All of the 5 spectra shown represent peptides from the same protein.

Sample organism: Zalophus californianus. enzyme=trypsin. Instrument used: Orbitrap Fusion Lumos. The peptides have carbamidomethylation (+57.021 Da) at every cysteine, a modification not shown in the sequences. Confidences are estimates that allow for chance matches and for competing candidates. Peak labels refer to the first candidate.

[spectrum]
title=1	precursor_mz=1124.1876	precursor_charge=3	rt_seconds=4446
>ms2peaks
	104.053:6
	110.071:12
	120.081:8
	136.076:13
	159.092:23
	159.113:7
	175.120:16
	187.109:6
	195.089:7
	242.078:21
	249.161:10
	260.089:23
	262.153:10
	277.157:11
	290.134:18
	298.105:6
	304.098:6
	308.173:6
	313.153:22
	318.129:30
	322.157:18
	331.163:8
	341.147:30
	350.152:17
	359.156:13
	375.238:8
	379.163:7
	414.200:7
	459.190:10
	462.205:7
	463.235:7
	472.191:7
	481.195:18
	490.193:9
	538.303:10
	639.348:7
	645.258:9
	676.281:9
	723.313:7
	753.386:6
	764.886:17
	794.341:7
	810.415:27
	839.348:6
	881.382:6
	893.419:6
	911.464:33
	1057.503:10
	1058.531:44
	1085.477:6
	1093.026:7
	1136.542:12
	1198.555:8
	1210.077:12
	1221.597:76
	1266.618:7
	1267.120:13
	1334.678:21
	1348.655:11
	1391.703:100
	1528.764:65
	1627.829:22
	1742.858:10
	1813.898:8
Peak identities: 175.120 y1 +R, 262.153 y2 +S, 375.238 y3 +L, 538.303 y4 +Y, 639.348 y5 +T, 753.386 y6 +N, 810.415 y7 +G, 911.464 y8 +T, 1058.531 y9 +F, 1221.597 y10 +Y, 1334.678 y11 +I, 1391.703 y12 +G, 1528.764 y13 +H, 764.886 y13^2, 1627.829 y14 +V, 1742.858 y15 +D, 1813.898 y16 +A, 1057.503 y19^2 +GNE, 1093.026 y20^2 +A, 1136.542 y21^2 +S, 1210.077 y22^2 +F, 1266.618 y23^2 +L, 260.089 b3 +GDS, 359.156 b4 +V, 676.281 b6 +MW, 839.348 b7 +Y, 242.078 b3-18, 341.147 b4-18, 472.191 b5-18, 331.163 a4, 159.113 SV-28 internal, 187.109 SV internal, 195.089 HG internal, 249.161 YL-28 internal, 277.157 YL internal, 290.134 MW-28 internal, 308.173 HGI internal, 318.129 MW internal, 322.157 WY-28 internal, 350.152 WY internal, 379.163 NTY internal, 463.235 WYL internal, 481.195 MWY internal, 104.053 Imm-M, 110.071 Imm-H, 120.081 Imm-F, 136.076 Imm-Y, 159.092 Imm-W, 1267.120 y23^2 isotope
Candidate: GDSVMWYLFSAGNEADVHGIYFTGNTYLSR (very strong, 99%)

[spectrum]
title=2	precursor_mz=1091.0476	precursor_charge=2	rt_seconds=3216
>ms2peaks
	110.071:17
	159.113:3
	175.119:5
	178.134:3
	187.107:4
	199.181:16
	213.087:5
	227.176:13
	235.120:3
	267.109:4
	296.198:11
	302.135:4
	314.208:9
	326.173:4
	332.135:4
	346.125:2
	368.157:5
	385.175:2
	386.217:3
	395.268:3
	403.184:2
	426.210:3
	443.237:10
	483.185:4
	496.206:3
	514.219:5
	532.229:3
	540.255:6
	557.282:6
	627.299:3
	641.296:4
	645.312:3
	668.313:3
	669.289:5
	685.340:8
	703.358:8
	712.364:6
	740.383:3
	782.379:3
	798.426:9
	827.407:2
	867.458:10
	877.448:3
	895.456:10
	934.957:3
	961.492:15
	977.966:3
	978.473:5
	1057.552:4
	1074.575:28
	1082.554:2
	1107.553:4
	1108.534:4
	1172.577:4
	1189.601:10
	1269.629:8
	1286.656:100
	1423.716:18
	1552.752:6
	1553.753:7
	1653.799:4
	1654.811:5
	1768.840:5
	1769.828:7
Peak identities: 175.119 y1 +R, 386.217 y3 +PN, 443.237 y4 +G, 557.282 y5 +N, 685.340 y6 +Q, 798.426 y7 +L, 961.492 y8 +Y, 1074.575 y9 +I, 1189.601 y10 +D, 1286.656 y11 +P, 1423.716 y12 +H, 712.364 y12^2, 1552.752 y13 +E, 1653.799 y14 +T, 827.407 y14^2, 1768.840 y15 +D, 977.966 y17^2 +SV, 227.176 b2 +LI, 314.208 b3 +S, 895.456 b8, 426.210 y4-17, 540.255 y5-17, 668.313 y6-17, 1057.552 y9-17, 1172.577 y10-17, 1269.629 y11-17, 703.358 y12-18^2, 296.198 b3-18, 395.268 b4-18, 740.383 b7-18, 877.448 b8-18, 199.181 a2, 867.458 a8, 1082.554 precursor-17^2, 159.113 SV-28 internal, 187.107 SV internal, 213.087 PD internal, 235.120 HP internal, 267.109 EH internal, 302.135 SVD internal, 326.173 PDI internal, 346.125 DTE internal, 368.157 TEH internal, 403.184 SVDT internal, 483.185 DTEH internal, 110.071 Imm-H, 978.473 y17^2 isotope, 1553.753 y13 isotope, 1654.811 y14 isotope
Candidate: LISVDTEHPDIYLQNGPNR (very strong, 99%)

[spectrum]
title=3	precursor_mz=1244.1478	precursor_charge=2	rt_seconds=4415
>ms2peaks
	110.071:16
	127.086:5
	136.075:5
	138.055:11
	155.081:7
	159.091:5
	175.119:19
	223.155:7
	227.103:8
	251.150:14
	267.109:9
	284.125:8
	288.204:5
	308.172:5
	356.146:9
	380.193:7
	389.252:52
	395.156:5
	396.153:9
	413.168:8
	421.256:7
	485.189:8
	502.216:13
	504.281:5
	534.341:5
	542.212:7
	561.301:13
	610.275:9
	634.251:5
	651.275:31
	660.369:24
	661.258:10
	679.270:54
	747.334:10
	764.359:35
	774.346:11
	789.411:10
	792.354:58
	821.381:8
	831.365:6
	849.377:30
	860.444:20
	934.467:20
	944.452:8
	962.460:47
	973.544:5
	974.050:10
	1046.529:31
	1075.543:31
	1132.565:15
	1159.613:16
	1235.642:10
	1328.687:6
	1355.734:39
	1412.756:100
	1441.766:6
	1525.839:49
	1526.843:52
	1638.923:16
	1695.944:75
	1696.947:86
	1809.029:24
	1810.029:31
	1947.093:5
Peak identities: 175.119 y1 +R, 288.204 y2 +I, 389.252 y3 +T, 504.281 y4 +D, 561.301 y5 +G, 660.369 y6 +V, 789.411 y7 +E, 860.444 y8 +A, 1046.529 y9 +W, 1159.613 y10 +I, 1355.734 y12 +PV, 1412.756 y13 +G, 1525.839 y14 +L, 1638.923 y15 +L, 1695.944 y16 +G, 1809.029 y17 +L, 973.544 y18^2 +H, 155.081 b2 +GP, 284.125 b3 +E, 413.168 b4 +E, 542.212 b5 +E, 679.270 b6 +H, 792.354 b7 +L, 849.377 b8 +G, 962.460 b9 +L, 1075.543 b10 +L, 1132.565 b11 +G, 1328.687 b13 +PV, 1441.766 b14 +I, 395.156 b4-18, 661.258 b6-18, 774.346 b7-18, 831.365 b8-18, 944.452 b9-18, 127.086 a2, 651.275 a6, 764.359 a7, 821.381 a8, 934.467 a9, 1235.642 precursor-17^2, 223.155 HL-28 internal, 227.103 PE internal, 251.150 HL internal, 267.109 EH internal, 308.172 HLG internal, 356.146 PEE internal, 380.193 EHL internal, 396.153 EEH internal, 421.256 HLGL internal, 485.189 PEEE internal, 110.071 Imm-H, 159.091 Imm-W, 974.050 y18^2 isotope, 1526.843 y14 isotope, 1696.947 y16 isotope, 1810.029 y17 isotope
Candidate: GPEEEHLGLLGPVIWAEVGDTIR (very strong, 99%)

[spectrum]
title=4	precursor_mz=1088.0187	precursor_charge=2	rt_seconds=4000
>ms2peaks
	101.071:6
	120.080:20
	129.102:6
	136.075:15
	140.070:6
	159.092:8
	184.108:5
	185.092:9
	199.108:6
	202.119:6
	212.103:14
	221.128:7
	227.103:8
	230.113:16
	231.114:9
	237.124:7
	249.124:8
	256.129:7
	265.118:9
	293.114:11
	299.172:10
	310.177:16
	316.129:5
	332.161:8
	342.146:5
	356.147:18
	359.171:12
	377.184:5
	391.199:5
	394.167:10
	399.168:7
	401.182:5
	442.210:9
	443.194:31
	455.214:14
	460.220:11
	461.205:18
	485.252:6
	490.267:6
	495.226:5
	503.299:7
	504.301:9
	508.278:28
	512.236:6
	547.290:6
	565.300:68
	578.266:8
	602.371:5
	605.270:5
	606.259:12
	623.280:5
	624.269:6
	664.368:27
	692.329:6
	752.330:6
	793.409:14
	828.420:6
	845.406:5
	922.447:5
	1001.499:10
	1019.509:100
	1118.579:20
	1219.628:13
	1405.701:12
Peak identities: 310.177 y2 +YK, 508.278 y4 +PT, 565.300 y5 +G, 664.368 y6 +V, 793.409 y7 +E, 922.447 y8 +E, 1019.509 y9 +P, 1118.579 y10 +V, 1219.628 y11 +T, 1405.701 y12 +W, 230.113 b2 +QT, 377.184 b3 +F, 129.102 y1-18, 490.267 y4-18, 547.290 y5-18, 1001.499 y9-18, 212.103 b2-18, 359.171 b3-18, 460.220 b4-18, 461.205 b4-17, 623.280 b5-18, 624.269 b5-17, 752.330 b6-18, 101.071 a1, 202.119 a2, 199.108 PT internal, 221.128 TF-28 internal, 227.103 PE internal, 231.114 TF-18 internal, 237.124 TY-28 internal, 249.124 TF internal, 256.129 GPT internal, 265.118 TY internal, 293.114 YE internal, 316.129 EW internal, 356.147 PEE internal, 455.214 VPEE internal, 512.236 PEEVG internal, 120.080 Imm-F, 136.075 Imm-Y, 159.092 Imm-W
Candidate: QTFTYEWTVPEEVGPTYK (very strong, 99%)

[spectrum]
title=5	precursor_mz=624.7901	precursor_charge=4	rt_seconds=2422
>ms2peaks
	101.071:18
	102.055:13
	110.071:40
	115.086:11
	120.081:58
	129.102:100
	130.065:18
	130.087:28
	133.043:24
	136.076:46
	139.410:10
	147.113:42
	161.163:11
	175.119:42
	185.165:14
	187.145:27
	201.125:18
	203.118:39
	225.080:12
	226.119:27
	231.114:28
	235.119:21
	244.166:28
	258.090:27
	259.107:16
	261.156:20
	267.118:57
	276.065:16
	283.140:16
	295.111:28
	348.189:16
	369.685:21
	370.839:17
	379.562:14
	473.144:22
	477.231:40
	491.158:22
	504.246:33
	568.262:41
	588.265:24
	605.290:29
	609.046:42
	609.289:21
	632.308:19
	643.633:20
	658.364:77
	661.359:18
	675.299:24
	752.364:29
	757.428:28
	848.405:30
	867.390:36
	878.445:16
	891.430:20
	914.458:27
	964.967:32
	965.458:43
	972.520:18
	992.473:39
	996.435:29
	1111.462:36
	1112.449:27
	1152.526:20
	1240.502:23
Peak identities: 147.113 y1 +K, 261.156 y2 +N, 348.189 y3 +S, 477.231 y4 +E, 605.290 y5 +Q, 752.364 y6 +F, 867.390 y7 +D, 996.435 y8 +E, 1111.462 y9 +D, 1240.502 y10 +E, 964.967 y16^2, 643.633 y16^3, 295.111 b2 +M[Oxidation]F, 129.102 y1-18, 130.087 y1-17, 588.265 y5-17, 231.114 b2-64, 504.246 b5-64, 267.118 a2, 101.071 Imm-Q, 102.055 Imm-E, 110.071 Imm-H, 120.081 Imm-F
Candidate: M[Oxidation]FTTAPHLVNKEDEDFQESNK (very strong, 99%)

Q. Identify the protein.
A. Ceruloplasmin (LOC113918504, A0A6J2CL08).

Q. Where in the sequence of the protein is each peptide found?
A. LISVDTEHPDIYLQNGPNR (43-61), GPEEEHLGLLGPVIWAEVGDTIR (439-461), QTFTYEWTVPEEVGPTYK (513-530), MFTTAPHLVNKEDEDFQESNK (599-619), GDSVMWYLFSAGNEADVHGIYFTGNTYLSR (639-668).

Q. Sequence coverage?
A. 111 out of 1094 residues (10%).